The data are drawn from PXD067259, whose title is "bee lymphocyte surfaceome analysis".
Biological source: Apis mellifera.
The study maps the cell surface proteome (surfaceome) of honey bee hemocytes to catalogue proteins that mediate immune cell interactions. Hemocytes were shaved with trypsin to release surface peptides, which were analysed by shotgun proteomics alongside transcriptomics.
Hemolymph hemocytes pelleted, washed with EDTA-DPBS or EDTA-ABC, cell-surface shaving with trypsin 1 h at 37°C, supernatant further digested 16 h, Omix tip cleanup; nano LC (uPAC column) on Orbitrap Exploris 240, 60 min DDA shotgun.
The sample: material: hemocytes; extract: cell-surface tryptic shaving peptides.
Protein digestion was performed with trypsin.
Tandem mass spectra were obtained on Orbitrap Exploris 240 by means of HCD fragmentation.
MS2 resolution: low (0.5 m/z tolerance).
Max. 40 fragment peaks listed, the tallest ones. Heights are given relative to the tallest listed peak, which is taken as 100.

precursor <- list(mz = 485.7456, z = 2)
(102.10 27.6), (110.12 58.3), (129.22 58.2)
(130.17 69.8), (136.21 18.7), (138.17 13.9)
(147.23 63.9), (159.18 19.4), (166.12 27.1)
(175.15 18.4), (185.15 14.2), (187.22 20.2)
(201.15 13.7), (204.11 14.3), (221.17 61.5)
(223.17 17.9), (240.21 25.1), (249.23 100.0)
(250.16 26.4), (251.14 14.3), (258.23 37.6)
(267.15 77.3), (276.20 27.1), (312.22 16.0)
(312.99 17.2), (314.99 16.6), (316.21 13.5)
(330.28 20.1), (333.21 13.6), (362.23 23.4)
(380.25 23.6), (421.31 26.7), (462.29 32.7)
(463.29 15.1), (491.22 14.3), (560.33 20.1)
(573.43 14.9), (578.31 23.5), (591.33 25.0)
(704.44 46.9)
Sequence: EHLESVEK
ID confidence: 0.99
Intensity explained: 62%
Bond coverage: 6 of 7
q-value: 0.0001
Labelled peaks:
b2-H2O+ 249.23
b2+ 267.15
y1-NH3+ 130.17
y1+ 147.23
Imm-H 110.12
y1-H2O+ 129.22
y6+ 704.44
y2-H2O+ 258.23
y4+ 462.29
a1+ 102.10
y2+ 276.20
y7++ 421.31
y5+ 591.33
b3+ 380.25
b5-H2O+ 578.31
b3-H2O+ 362.23
b4-H2O+ 491.22